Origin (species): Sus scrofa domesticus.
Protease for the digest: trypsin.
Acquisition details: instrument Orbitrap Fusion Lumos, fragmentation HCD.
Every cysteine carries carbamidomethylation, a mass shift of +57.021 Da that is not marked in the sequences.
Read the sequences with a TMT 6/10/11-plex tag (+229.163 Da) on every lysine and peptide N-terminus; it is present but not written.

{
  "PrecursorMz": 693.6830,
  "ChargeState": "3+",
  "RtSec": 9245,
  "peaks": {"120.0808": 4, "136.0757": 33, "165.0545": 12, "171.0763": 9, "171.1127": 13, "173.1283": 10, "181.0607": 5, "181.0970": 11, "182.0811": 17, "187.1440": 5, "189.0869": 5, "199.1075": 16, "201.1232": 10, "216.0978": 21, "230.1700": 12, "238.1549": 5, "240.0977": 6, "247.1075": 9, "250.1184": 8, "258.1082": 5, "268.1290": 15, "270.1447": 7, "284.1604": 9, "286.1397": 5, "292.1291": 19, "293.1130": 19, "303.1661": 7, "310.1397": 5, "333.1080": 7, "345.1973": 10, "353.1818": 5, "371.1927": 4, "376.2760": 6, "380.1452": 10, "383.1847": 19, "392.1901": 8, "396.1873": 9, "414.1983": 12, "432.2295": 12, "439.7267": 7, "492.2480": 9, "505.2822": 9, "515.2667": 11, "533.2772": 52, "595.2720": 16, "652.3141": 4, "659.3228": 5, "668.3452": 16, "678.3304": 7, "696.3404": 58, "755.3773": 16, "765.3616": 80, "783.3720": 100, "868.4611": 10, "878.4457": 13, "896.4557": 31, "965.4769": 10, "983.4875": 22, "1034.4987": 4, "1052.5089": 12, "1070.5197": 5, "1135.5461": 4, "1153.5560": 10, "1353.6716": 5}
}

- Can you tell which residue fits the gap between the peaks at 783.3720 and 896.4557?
  Between the peaks lies a gap of 113.0837, matching leucine or isoleucine (L/I), for which the residue mass is 113.0841.

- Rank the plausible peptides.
  DSTYSLSSTLSLPTSQY
Confidence: secure

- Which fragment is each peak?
  136.0757	immonium Y
171.0763	internal ST-H2O
171.1127	internal PT-CO
173.1283	internal SL-CO
181.0970	internal PT-H2O
182.0811	y1
189.0869	internal ST
199.1075	internal PT
201.1232	internal SL
216.0978	internal SQ
230.1700	intact tag
268.1290	internal PTS-H2O
286.1397	internal PTS
292.1291	y2-H2O
293.1130	y2-NH3
310.1397	y2
345.1973	b1
380.1452	y3-NH3
414.1983	internal PTSQ
432.2295	b2
505.2822	a3
515.2667	b3-H2O
533.2772	b3
595.2720	y5
668.3452	a4
678.3304	b4-H2O
696.3404	b4
755.3773	a5
765.3616	b5-H2O
783.3720	b5
868.4611	a6
878.4457	b6-H2O
896.4557	b6
965.4769	b7-H2O
983.4875	b7
1052.5089	b8-H2O
1070.5197	b8
1153.5560	b9-H2O
1353.6716	b11-H2O

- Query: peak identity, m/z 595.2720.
  At m/z 595.2720: y5, corresponding to the last 5 residues (PTSQY), charge 1+.

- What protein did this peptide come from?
  Ig-like domain-containing protein (A0A4X1W4H6), residues 193 to 209 (shared; other genes: 8).

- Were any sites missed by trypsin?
  Missed sites: 0.